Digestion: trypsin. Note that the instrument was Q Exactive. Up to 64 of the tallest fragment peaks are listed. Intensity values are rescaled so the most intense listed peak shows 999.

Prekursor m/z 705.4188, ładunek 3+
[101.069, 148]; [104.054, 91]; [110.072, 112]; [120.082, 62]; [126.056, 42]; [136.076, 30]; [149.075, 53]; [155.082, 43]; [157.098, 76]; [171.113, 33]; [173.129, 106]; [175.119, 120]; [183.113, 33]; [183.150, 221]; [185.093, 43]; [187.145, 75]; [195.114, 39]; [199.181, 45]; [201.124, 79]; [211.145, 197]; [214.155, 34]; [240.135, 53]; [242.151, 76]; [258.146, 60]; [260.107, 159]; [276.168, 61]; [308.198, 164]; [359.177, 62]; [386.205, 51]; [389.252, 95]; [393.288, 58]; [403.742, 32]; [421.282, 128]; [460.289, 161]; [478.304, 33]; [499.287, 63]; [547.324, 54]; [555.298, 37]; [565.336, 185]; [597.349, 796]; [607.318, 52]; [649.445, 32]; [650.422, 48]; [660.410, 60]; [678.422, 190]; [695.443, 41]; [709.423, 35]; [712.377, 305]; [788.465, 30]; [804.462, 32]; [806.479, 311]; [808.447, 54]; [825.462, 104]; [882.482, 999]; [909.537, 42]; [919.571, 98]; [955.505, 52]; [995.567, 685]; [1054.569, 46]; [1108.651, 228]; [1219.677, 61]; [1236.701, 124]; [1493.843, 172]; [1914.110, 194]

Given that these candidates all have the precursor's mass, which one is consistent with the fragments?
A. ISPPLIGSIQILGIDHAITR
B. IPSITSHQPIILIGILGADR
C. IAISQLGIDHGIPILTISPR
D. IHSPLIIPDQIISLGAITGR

Best fit: A
Matched b and y ion counts: 15 for A, 2 for B, 1 for C and 1 for D.

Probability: 99%
Interpreted peaks:
- y1, 175.12
- y2, 276.17
- y3, 389.25
- y4, 460.29
- y5, 597.35
- y6, 712.38
- y7, 825.46
- y8, 882.48
- y9, 995.57
- y10, 1108.65
- y11, 1236.70
- y14, 1493.84
- y18, 1914.11
- b2, 201.12
- b7, 678.42
- y11-NH3, 1219.68
- b2-H2O, 183.11
- b7-H2O, 660.41
- a2, 173.13
- a7, 650.42
- int SP-CO, 157.10
- int IG, 171.11
- int PL-CO, 183.15
- int SP, 185.09
- int PP, 195.11
- int PL, 211.15
- int IQ-CO, 214.16
- int IGS-H2O, 240.14
- int IQ, 242.15
- int IGS, 258.15
- int PPL, 308.20
- int GSIQ, 386.21
- int PPLI, 421.28
- int PPLIG, 478.30
- int PPLIGS, 565.34
- immonium H, 110.07